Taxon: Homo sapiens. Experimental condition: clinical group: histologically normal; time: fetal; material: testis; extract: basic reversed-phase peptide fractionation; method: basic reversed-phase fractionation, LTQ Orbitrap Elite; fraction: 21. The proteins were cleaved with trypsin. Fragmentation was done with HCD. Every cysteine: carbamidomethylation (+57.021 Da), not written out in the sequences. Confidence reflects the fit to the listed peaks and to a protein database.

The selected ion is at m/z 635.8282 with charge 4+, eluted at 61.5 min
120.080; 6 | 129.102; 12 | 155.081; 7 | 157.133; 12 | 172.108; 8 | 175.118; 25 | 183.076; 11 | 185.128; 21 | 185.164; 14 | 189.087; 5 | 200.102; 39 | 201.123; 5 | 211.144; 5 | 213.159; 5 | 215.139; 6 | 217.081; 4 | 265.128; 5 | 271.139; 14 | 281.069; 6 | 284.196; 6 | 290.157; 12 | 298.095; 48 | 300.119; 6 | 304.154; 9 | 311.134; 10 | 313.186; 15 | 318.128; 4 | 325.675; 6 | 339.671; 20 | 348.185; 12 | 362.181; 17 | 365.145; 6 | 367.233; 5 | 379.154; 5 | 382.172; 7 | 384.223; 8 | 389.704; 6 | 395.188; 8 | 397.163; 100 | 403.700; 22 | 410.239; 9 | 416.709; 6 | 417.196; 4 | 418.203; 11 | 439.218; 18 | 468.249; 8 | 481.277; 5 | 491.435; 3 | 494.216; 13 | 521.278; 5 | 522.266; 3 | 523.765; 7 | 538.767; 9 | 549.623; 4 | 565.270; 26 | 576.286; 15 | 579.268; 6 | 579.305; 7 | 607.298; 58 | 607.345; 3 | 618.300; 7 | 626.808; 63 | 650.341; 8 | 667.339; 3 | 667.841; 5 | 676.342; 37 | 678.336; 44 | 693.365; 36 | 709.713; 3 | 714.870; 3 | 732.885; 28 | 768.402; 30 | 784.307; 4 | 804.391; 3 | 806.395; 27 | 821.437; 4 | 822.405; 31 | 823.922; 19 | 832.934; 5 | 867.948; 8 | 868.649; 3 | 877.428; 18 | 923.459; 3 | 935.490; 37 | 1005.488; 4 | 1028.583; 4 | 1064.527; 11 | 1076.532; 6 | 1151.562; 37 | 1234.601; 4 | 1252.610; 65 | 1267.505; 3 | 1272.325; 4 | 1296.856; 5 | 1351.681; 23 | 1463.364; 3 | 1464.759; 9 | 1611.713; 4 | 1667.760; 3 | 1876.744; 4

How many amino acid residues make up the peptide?
22 residues.

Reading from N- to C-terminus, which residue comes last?
R (arginine).

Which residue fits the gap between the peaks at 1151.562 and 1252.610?
The gap is 101.048, which matches threonine (T), residue mass 101.048.

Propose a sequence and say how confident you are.
CHVPLAQAQALVTSELEKFQDR, 0.99

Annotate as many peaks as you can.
[(120.080, "Imm-F"), (157.133, "int. LA-CO"), (172.108, "int. AQ-CO"), (175.118, "y1"), (185.128, "int. LA"), (185.164, "int. LV-CO"), (189.087, "int. TS"), (200.102, "int. AQ"), (201.123, "int. VT"), (211.144, "int. PL"), (213.159, "int. LV"), (217.081, "int. SE"), (271.139, "int. AQA"), (284.196, "int. ALV"), (298.095, "b2"), (300.119, "int. TSE-H2O"), (304.154, "b5++"), (313.186, "int. LAQ"), (318.128, "int. TSE"), (339.671, "b6++"), (379.154, "b3-H2O"), (384.223, "int. LAQA"), (395.188, "b7-NH3++"), (397.163, "b3"), (403.700, "b7++"), (410.239, "int. PLAQ"), (417.196, "int. VTSE"), (418.203, "y3"), (439.218, "b8++"), (468.249, "y7++"), (481.277, "int. PLAQA"), (494.216, "b4"), (523.765, "y8-H2O++"), (538.767, "b10++"), (565.270, "y4"), (576.286, "y9++"), (579.305, "a5"), (607.298, "b5"), (618.300, "y10-NH3++"), (626.808, "y10++"), (650.341, "a6"), (667.339, "y11-H2O++"), (667.841, "y11-H2O++ isotope"), (676.342, "y11++"), (678.336, "b6"), (693.365, "y5"), (732.885, "y12++"), (768.402, "y13++"), (804.391, "y6-H2O"), (806.395, "b7"), (822.405, "y6"), (823.922, "y14-NH3++"), (867.948, "y15++"), (877.428, "b8"), (923.459, "y16-NH3++"), (935.490, "y7"), (1005.488, "b9"), (1064.527, "y8"), (1076.532, "b10"), (1151.562, "y9"), (1234.601, "y10-H2O"), (1252.610, "y10"), (1351.681, "y11"), (1464.759, "y12")]